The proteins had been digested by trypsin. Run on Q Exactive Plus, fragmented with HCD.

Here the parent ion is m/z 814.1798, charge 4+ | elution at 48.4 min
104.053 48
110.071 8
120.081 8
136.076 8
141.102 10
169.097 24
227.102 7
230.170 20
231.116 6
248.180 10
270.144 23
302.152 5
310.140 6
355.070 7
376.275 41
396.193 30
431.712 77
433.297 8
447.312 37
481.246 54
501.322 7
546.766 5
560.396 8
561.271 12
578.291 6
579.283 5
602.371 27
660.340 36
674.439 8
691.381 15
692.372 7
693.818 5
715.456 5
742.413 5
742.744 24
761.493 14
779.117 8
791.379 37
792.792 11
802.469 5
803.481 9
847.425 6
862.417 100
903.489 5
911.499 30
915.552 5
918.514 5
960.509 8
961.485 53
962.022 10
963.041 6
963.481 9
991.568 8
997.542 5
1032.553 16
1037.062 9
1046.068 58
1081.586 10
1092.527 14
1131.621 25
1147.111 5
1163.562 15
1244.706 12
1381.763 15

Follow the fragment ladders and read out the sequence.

At charge 4+, a precursor m/z of 814.1798 gives a neutral mass of 3252.690 Da.

y series, reading in from the C-terminus, initial value water plus a proton (19.018):
y1 376.275: +357.257 = K(+229.16)
y2 447.312: +71.037 = A
y3 560.396: +113.084 = L/I
y4 674.439: +114.043 = N
y5 803.481: +129.042 = E
y6 918.514: +115.033 = D
y7 1032.553: +114.039 = N
y8 1131.621: +99.068 = V
y9 1244.706: +113.085 = L/I
y10 1381.763: +137.057 = H
Last y -> MH+ (whole peptide): 1871.93 = a gap, left open

b ions in order from the N-terminus, measured from a proton (1.007):
b(n) 561.271: +560.264 = a gap, left open
b(n) 660.340: +99.069 = V
b(n) 791.379: +131.039 = M
b(n) 862.417: +71.038 = A
b(n) 961.485: +99.068 = V
b(n) 1092.527: +131.042 = M
b(n) 1163.562: +71.035 = A

b 1163.562 plus y 1381.763 differs from the neutral mass plus two protons by 709.38 = a gap, left open

Sequence with mass gaps: [560.264]VMAVMA[709.38]HLVNDENLAK[+229.1629]. Read L as L or I.

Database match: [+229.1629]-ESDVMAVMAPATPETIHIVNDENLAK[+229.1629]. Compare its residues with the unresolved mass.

Gap 560.264 -> [+229.1629]-ESD (560.264)
Gap 709.38 -> PATPETI (709.365)
Its calculated mass is 3252.678 Da, and the precursor gives 3252.690.

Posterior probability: 99%
What each peak is: 104.053: Imm-M | 110.071: Imm-H | 141.102: int. AP-CO | 169.097: int. AP | 227.102: int. PE | 230.170: cleaved tag | 231.116: int. VM | 270.144: int. PAT | 302.152: int. VMA | 376.275: y1 | 447.312: y2 | 560.396: y3 | 561.271: b3 | 578.291: int. PETIH | 660.340: b4 | 674.439: y4 | 691.381: y10 2+ | 791.379: b5 | 803.481: y5 | 862.417: b6 | 911.499: y14 2+ | 918.514: y6 | 961.485: b7 | 962.022: y15 2+ | 997.542: y16 2+ | 1032.553: y7 | 1037.062: y17-H2O 2+ | 1046.068: y17 2+ | 1081.586: y18 2+ | 1092.527: b8 | 1131.621: y8 | 1147.111: y19 2+ | 1163.562: b9 | 1244.706: y9 | 1381.763: y10